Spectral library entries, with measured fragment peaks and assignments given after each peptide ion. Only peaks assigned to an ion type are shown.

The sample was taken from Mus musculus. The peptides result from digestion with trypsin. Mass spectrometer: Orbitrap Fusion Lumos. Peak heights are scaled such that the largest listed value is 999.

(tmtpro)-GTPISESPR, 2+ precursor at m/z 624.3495
112.087;92 [Imm-R-17] 158.092;251 [y1-17] 175.119;555 [y1] 255.145;957 [y2-17] 272.171;688 [y2] 298.176;220 [internal PIS] 304.114;117 [internal SES] 305.214;999 [tag ion]
341.193;84 [y3-18] 342.177;293 [y3-17] 359.204;806 [y3] 362.236;344 [b1] 427.219;140 [internal PISE] 435.289;154 [a2] 445.273;95 [b2-18] 463.283;866 [b2]
488.246;132 [y4] 514.251;210 [internal PISES] 575.278;181 [y5] 645.425;235 [a4] 673.420;187 [b4] 742.441;123 [b5-18] 760.451;106 [b5] 768.387;166 [y7-17]
785.414;428 [y7] 861.499;62 [a6] 871.482;89 [b6-18] 886.460;63 [y8] 889.492;110 [b6] 976.523;68 [b7] 1247.693;437 [p]
How sure: 0.99

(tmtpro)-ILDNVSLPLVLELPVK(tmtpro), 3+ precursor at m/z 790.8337
169.133;49 [internal PV-28] 183.149;180 [internal LP-28] 185.165;40 [internal LV-28] 197.128;30 [internal PV] 201.123;21 [internal SL] 211.144;337 [internal LP] 213.160;41 [internal LV] 215.139;31 [internal LE-28]
229.118;24 [internal LD] 243.134;50 [internal LE] 305.214;142 [tag ion] 310.212;214 [internal PLV] 390.304;69 [a1] 418.298;295 [b1] 423.297;49 [internal LPLV] 451.320;654 [y1]
531.382;150 [b2] 550.388;121 [y2] 552.339;52 [internal PLVLE] 646.409;146 [b3] 647.441;999 [y3] 760.452;388 [b4] 760.525;119 [y4] 831.526;75 [a5]
859.518;334 [b5] 889.567;44 [y5] 928.542;794 [b6-18] 946.552;441 [b6] 1002.651;36 [y6] 1031.640;52 [a7] 1041.625;474 [b7-18] 1059.636;435 [b7]
1269.772;44 [b9]
How sure: 0.99

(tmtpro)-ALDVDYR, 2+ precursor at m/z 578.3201
112.087;15 [Imm-R-17] 136.076;123 [Imm-Y] 157.108;11 [y1-18] 158.092;61 [y1-17] 175.119;215 [y1] 215.102;11 [internal DV] 229.118;15 [internal LD] 305.214;152 [tag ion]
321.156;109 [y2-17] 338.182;999 [y2] 348.257;49 [a1] 376.252;142 [b1] 436.183;20 [y3-17] 453.209;16 [y3] 489.335;42 [b2] 552.278;112 [y4]
576.368;44 [a3] 604.362;135 [b3] 667.304;11 [y5] 703.431;18 [b4] 818.458;104 [b5]
How sure: 0.99

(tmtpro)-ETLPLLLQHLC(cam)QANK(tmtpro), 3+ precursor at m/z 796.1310
110.071;504 [Imm-H] 183.149;112 [internal LP-28] 211.144;144 [internal LP] 223.155;86 [internal HL-28] 251.150;120 [internal HL] 305.214;426 [tag ion] 379.210;32 [internal LQH] 406.262;64 [a1]
434.257;233 [b1] 451.320;633 [y1] 517.294;34 [b2-18] 535.304;322 [b2] 539.239;36 [internal QHLC(cam)] 565.364;149 [y2] 620.393;90 [a3] 630.376;114 [b3-18]
636.400;169 [y3] 648.388;999 [b3] 731.955;30 [b10^2] 745.442;241 [b4] 747.432;49 [y4-17] 764.459;36 [y4] 830.529;123 [a5] 858.525;650 [b5]
907.466;56 [y5-17] 924.488;270 [y5] 943.616;48 [a6] 971.609;337 [b6] 1037.573;152 [y6] 1084.694;174 [b7] 1174.635;97 [y7] 1212.750;183 [b8]
How sure: 0.99